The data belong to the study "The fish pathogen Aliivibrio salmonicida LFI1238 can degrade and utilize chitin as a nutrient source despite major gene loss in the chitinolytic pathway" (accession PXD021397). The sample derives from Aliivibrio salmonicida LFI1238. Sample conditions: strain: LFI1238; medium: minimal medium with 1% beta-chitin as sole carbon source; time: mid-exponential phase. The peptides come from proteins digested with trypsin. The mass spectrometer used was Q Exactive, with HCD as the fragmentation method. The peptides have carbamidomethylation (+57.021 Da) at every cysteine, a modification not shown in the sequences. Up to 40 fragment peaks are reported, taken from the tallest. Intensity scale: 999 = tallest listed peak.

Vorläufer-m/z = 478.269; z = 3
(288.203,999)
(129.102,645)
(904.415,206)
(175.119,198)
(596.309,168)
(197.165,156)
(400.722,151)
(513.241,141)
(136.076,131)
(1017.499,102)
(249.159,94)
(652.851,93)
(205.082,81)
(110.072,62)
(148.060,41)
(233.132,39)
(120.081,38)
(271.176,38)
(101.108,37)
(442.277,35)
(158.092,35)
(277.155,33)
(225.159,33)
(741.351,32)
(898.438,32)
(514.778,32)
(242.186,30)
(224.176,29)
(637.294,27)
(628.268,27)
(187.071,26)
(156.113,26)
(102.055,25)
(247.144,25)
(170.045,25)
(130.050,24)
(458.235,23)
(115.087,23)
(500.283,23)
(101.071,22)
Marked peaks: 175.119 (y1 +R), 288.203 (y2 +I), 500.283 (y4 +PD), 400.722 (y7++ +GSR), 458.235 (y8++ +D), 514.778 (y9++ +I), 596.309 (y10++ +Y), 652.851 (y11++ +I), 242.186 (b2 +KI), 158.092 (y1-NH3), 271.176 (y2-NH3), 898.438 (y8-NH3), 224.176 (b2-H2O), 225.159 (b2-NH3), 101.108 (a1), 249.159 (int. IY-CO), 277.155 (int. IY), 136.076 (imm Y)
Possible identities:
1) KIYIDGSRPDIR (prob. 99%)
Formula: C63H105N19O19 | Calculated mass: 1431.7834 Da | Intensity explained: 54% | Taxon: Aliivibrio salmonicida | Order taken from the database: G6-R8, P9-D10